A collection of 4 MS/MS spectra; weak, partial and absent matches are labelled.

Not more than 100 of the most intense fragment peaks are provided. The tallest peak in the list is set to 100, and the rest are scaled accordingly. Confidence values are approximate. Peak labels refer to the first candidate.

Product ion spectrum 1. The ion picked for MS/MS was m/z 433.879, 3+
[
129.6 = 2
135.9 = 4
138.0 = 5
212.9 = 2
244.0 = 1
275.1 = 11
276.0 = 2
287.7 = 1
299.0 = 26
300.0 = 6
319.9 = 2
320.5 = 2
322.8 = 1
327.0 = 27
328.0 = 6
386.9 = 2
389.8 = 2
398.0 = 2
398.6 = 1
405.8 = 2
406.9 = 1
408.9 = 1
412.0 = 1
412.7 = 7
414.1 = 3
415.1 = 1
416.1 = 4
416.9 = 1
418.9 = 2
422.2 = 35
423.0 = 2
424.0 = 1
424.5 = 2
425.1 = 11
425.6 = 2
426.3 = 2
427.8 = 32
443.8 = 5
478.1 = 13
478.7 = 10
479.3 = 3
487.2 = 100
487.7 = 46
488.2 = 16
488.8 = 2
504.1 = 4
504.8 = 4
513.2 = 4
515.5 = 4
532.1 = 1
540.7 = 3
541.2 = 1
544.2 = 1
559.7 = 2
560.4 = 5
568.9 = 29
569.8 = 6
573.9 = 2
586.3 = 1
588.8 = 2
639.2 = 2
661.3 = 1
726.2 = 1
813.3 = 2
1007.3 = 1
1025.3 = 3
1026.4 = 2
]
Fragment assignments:
- 813.3: y(7)
- 487.2: b(5)
- 427.8: prec-H2O^3
Putative peptide: QGSTIGVDFTM(ox)K 65%

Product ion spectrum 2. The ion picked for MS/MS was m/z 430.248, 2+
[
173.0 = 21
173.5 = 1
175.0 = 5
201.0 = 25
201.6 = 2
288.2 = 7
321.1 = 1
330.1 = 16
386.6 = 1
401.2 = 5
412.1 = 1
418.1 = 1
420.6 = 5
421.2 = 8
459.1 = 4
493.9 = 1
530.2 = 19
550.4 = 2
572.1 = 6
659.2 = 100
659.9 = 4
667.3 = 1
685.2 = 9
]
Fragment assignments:
- 175.0: y(1) +R
- 288.2: y(2) +L
- 401.2: y(3) +L
- 459.1: b(4)
- 572.1: b(5) +L
- 685.2: b(6) +L
- 421.2: prec-H2O^2
Putative peptide: EELSLLR 65%

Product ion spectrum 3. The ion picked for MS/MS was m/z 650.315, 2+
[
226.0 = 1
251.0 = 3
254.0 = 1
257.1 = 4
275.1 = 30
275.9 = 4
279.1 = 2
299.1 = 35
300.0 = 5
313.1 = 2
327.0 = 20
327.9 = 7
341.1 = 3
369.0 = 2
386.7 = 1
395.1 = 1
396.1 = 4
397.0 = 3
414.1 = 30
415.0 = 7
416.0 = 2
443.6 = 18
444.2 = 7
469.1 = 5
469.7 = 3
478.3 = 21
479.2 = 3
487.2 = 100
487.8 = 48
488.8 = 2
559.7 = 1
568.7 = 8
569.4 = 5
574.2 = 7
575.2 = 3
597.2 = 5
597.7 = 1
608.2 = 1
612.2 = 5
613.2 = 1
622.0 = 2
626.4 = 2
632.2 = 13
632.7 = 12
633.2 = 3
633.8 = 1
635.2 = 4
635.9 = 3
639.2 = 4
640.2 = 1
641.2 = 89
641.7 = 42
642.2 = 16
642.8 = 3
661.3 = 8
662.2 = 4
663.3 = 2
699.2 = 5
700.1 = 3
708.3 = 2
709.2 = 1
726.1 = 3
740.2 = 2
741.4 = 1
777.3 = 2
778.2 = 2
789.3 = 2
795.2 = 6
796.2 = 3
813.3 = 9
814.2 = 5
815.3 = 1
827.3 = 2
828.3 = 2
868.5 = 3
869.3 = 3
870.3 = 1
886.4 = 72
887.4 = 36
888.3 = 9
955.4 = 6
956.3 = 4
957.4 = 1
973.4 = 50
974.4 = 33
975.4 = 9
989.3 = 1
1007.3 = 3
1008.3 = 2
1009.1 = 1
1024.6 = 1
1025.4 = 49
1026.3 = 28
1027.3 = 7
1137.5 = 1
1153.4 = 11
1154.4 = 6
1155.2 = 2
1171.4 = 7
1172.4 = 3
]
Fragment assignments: nothing assigned
Putative peptide: no reliable match

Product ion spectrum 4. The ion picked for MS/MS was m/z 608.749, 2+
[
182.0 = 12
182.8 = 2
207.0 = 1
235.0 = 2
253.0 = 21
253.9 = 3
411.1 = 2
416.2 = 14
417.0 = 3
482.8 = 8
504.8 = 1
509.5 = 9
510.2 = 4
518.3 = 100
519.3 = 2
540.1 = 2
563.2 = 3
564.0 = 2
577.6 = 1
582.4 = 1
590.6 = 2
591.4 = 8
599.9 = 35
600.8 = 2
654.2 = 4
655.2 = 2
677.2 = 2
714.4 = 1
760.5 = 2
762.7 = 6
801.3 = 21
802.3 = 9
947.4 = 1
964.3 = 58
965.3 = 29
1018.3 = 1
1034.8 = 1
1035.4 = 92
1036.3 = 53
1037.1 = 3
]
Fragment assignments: nothing assigned
Putative peptide: unidentified

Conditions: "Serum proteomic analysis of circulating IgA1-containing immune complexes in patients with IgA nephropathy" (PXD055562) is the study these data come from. Source organism: Homo sapiens. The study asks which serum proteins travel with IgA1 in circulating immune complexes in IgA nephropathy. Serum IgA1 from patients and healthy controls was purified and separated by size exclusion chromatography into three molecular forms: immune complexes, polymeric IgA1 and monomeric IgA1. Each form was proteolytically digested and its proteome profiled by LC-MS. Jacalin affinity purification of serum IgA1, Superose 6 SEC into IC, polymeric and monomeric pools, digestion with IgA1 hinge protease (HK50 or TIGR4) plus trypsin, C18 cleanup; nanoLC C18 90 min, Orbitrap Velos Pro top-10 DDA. Digestion enzyme: trypsin. Instrument of acquisition: LTQ Orbitrap Velos. MS2 resolution: low (0.5 m/z tolerance).